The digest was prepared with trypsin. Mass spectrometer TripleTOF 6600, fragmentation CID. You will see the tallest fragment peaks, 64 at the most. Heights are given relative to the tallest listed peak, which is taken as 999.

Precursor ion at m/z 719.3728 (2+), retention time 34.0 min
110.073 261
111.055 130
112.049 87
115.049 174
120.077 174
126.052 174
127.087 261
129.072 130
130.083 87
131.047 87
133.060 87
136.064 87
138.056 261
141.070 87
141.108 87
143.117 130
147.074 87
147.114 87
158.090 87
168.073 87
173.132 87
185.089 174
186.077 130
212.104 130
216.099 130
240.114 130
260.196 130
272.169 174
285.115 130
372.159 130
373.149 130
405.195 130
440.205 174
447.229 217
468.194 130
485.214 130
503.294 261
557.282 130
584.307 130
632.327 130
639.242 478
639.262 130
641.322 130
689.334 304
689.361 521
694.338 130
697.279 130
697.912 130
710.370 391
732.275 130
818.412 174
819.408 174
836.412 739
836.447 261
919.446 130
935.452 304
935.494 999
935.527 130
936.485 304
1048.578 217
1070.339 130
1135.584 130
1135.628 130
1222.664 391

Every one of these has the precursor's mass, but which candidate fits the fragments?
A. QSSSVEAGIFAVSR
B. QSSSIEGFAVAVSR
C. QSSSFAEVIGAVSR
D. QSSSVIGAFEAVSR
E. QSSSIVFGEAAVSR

QSSSIVFGEAAVSR, option E. For the b and y ions, the match counts are 4 for A, 5 for B, 4 for C, 5 for D and 10 for E.

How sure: high
Annotated peaks: [(935.494, "y9"), (836.412, "y8"), (689.361, "y7"), (710.370, "p-H2O++"), (1222.664, "y12"), (935.452, "b9"), (503.294, "y5"), (1048.578, "y10"), (818.412, "y8-H2O"), (819.408, "y8-NH3"), (216.099, "b2"), (285.115, "b3-H2O"), (584.307, "b6-H2O"), (632.327, "y6"), (1135.628, "y11"), (158.090, "y1-NH3")]